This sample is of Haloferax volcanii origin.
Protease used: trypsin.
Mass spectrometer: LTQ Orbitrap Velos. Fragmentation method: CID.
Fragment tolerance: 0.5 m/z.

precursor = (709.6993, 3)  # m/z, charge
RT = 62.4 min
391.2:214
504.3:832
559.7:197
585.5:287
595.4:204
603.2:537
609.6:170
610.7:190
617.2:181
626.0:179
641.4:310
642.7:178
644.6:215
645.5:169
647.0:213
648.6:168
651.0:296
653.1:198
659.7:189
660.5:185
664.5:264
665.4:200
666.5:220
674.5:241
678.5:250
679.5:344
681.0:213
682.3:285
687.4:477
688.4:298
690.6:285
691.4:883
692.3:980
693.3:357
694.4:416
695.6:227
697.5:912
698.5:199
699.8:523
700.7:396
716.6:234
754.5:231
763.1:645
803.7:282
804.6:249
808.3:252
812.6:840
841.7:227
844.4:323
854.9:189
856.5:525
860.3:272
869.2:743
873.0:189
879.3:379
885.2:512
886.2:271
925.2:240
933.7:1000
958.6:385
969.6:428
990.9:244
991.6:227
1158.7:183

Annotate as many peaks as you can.
391.2 y3; 504.3 y4; 585.5 b11++; 697.5 b13-H2O++; 763.1 b14++; 812.6 b15++; 844.4 y7; 856.5 b8; 869.2 b16++; 933.7 b17++; 958.6 y8; 969.6 b9; 990.9 b18++; 1158.7 y10

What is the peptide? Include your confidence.
DTGKPEDILEANQLVLEDK
Chance of being right: 99%

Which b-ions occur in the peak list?
b8, b9, b11, b14, b15, b16, b17 and b18.